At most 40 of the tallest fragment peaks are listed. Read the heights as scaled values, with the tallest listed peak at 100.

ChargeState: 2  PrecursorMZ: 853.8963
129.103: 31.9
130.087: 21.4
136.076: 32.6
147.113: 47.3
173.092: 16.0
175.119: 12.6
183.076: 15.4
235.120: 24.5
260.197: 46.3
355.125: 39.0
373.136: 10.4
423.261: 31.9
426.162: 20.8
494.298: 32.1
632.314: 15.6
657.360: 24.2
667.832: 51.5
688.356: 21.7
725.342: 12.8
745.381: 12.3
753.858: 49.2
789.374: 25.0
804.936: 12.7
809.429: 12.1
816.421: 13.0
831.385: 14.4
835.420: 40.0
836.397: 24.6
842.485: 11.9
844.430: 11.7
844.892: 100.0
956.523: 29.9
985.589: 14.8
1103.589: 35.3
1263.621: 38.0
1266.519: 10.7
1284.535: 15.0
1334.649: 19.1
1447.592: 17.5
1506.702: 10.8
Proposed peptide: EAGDAC(cam)FNK(cam)YAYLK (confidence 0.90)
Mass error: +0.6 ppm
Bonds covered: 13 of 13
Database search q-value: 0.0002
Observed mass: 1705.778 Da
Residues the ladder does not order: none
Assignments: y1-H2O 129.103 | y1-NH3 130.087 | imm(Y) 136.076 | y1 147.113 | a2 173.092 | b2-H2O 183.076 | y2 260.197 | b4-H2O 355.125 | b4 373.136 | y3 423.261 | b5-H2O 426.162 | y4 494.298 | y9 2+ 632.314 | y5 657.360 | y10 2+ 667.832 | y11 2+ 725.342 | y12 2+ 753.858 | y13 2+ 789.374 | y6 842.485 | precursor-H2O 2+ 844.892 | y7 956.523 | y8 1103.589 | y9 1263.621 | b11-H2O 1266.519 | b11 1284.535 | y10 1334.649 | b12 1447.592 | y12 1506.702

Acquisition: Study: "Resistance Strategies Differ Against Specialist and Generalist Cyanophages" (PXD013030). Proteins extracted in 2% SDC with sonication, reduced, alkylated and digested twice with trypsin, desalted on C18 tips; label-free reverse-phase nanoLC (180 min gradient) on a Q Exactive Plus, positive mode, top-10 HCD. Experimental condition: organism: Synechococcus; treatment: cyanophage infection. Proteolytic enzyme: trypsin. Peptides were fragmented with HCD.